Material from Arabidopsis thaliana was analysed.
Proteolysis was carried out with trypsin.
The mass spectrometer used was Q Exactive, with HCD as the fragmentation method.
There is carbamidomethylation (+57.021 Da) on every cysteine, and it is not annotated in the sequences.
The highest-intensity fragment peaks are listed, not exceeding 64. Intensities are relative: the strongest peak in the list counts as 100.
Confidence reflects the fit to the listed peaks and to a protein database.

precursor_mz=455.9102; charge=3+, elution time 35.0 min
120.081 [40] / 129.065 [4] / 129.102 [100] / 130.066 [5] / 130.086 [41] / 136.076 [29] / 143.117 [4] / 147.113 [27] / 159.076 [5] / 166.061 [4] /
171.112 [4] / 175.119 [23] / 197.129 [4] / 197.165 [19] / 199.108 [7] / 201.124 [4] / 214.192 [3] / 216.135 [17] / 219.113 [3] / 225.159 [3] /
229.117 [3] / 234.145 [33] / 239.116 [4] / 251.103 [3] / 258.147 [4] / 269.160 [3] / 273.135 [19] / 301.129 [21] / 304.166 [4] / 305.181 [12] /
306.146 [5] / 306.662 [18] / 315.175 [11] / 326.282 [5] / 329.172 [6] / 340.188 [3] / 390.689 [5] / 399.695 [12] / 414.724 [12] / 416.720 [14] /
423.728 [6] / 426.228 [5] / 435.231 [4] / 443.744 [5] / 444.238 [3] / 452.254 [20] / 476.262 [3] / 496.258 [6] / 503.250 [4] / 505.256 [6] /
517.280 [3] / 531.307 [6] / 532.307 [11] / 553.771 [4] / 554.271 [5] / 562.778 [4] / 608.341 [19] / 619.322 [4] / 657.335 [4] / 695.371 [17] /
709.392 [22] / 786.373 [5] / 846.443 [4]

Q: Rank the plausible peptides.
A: KIDYHTGVFASK (99%)

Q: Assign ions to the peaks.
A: {"y(1)+": 147.11, "y(2)+": 234.15, "y(3)+": 305.18, "y(4)+": 452.25, "y(6)+": 608.34, "y(7)+": 709.39, "y(8)+": 846.44, "y(8)++": 423.73, "y(9)++": 505.26, "y(10)++": 562.78, "y(11)++": 619.32, "b(5)+": 657.34, "b(5)++": 329.17, "y(1)-H2O+": 129.10, "y(1)-NH3+": 130.09, "y(2)-H2O+": 216.14, "y(4)-NH3+": 435.23, "y(8)-H2O++": 414.72, "y(9)-H2O++": 496.26, "y(10)-H2O++": 553.77, "b(2)-NH3+": 225.16, "b(3)-NH3+": 340.19, "b(4)-NH3+": 503.25, "b(7)-NH3++": 399.70, "a(2)+": 214.19, "internal TG": 159.08, "internal ID-CO": 201.12, "internal FA": 219.11, "internal ID": 229.12, "internal HT": 239.12, "internal TGV": 258.15, "internal YH-CO": 273.14, "internal YH": 301.13, "internal GVF": 304.17, "internal FAS": 306.15, "imm(F)": 120.08, "imm(Y)": 136.08, "y(10)-H2O++ iso1": 554.27}

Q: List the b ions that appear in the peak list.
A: b5.